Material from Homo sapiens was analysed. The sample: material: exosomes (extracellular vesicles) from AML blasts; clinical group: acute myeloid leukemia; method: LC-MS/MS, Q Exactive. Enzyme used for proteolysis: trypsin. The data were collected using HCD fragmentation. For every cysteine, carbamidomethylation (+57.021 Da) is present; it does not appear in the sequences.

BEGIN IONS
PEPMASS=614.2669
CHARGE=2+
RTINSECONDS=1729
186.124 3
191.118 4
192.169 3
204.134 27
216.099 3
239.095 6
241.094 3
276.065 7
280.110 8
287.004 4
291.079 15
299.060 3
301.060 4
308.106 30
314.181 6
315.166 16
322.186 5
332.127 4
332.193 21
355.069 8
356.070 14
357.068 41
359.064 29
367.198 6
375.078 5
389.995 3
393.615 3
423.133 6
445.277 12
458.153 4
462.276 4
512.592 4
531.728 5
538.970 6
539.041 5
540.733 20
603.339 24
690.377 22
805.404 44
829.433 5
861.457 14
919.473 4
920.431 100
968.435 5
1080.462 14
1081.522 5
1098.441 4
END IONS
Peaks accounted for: y2 +GK (204.134), y3 +Q (332.193), y4 +I (445.277), y7 +SSA (690.377), y8 +N[+0.9840] (805.404), y9 +D (920.431), y10 +C (1080.462), y10^2+ (540.733), b2 +FC (308.106), b3 +D (423.133), y2-18 (186.124), y3-18 (314.181), y3-17 (315.166), y10-18^2+ (531.728), a2 (280.110), internal-CD (276.065)
Plausible peptides: {"FCDN[+0.9840]SSAIQGK": "99%"}
Modified residues: deamidation on N4; Calculated monoisotopic mass: 1226.5238 Da; Mass error: -3.7 ppm; Bond coverage: 7 of 10; From protein: Phosphoribosylformylglycinamidine synthase (PFAS, O15067); Location: 269-279; Organism: Homo sapiens; Residues the ladder does not order: S5-A7, G10-K11